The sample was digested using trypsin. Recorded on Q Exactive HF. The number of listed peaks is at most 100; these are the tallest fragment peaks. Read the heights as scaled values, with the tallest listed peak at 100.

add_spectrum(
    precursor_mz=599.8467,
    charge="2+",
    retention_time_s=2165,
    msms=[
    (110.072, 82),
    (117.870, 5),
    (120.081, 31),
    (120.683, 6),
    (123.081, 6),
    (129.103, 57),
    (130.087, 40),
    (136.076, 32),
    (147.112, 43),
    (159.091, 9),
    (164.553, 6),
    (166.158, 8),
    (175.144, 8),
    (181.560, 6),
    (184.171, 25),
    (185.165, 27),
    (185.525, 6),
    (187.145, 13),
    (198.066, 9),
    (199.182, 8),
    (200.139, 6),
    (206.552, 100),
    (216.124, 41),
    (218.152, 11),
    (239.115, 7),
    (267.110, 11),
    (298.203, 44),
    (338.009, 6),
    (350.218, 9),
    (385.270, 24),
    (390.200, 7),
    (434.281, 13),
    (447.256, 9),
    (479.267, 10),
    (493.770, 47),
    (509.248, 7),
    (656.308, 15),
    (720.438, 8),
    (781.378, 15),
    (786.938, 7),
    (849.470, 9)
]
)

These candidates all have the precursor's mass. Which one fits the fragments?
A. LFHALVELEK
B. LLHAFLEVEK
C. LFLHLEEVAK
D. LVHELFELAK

D (LVHELFELAK).

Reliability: 0.99
Matched peaks:
| m/z | ion |
|---|---|
| 147.112 | y1 |
| 218.152 | y2 |
| 720.438 | y6 |
| 849.470 | y7 |
| 493.770 | y8 2+ |
| 350.218 | b3 |
| 479.267 | b4 |
| 129.103 | y1-H2O |
| 130.087 | y1-NH3 |
| 200.139 | y2-H2O |
| 185.165 | a2 |
| 110.072 | imm H |
| 120.081 | imm F |